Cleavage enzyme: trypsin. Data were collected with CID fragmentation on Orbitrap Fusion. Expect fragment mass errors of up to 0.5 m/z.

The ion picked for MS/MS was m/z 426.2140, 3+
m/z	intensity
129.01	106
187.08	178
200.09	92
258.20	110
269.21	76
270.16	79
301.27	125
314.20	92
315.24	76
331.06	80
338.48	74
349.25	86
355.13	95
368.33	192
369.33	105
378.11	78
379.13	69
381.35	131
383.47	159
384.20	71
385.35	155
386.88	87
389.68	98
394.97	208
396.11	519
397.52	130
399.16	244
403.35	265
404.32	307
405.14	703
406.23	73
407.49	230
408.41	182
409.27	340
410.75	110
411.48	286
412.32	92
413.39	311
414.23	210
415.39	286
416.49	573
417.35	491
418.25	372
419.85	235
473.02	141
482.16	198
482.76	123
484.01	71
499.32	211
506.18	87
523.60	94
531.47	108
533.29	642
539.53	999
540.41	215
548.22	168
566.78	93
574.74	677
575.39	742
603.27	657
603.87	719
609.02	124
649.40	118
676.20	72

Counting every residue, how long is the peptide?
12 amino acid residues.

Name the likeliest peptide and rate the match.
AGANVSQMHYAK
Posterior probability: 99%

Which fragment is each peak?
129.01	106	b2 or y1-H2O
187.08	178	?
200.09	92	b3
258.20	110	?
269.21	76	?
270.16	79	?
301.27	125	?
314.20	92	b4
315.24	76	?
331.06	80	?
338.48	74	?
349.25	86	?
355.13	95	?
368.33	192	?
369.33	105	?
378.11	78	?
379.13	69	?
381.35	131	y3
383.47	159	?
384.20	71	?
385.35	155	?
386.88	87	?
389.68	98	?
394.97	208	?
396.11	519	?
397.52	130	?
399.16	244	?
403.35	265	?
404.32	307	?
405.14	703	?
406.23	73	?
407.49	230	?
408.41	182	?
409.27	340	?
410.75	110	?
411.48	286	?
412.32	92	?
413.39	311	b5
414.23	210	?
415.39	286	?
416.49	573	?
417.35	491	?
418.25	372	?
419.85	235	?
473.02	141	?
482.16	198	y8 2+ or b6-H2O
482.76	123	?
484.01	71	?
499.32	211	?
506.18	87	?
523.60	94	?
531.47	108	?
533.29	642	?
539.53	999	y9 2+
540.41	215	?
548.22	168	?
566.78	93	?
574.74	677	y10 2+
575.39	742	?
603.27	657	y11 2+
603.87	719	?
609.02	124	?
649.40	118	y5
676.20	72	?

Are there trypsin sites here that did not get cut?
No missed sites.

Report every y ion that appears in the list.
y3, y5, y9, y10 and y11.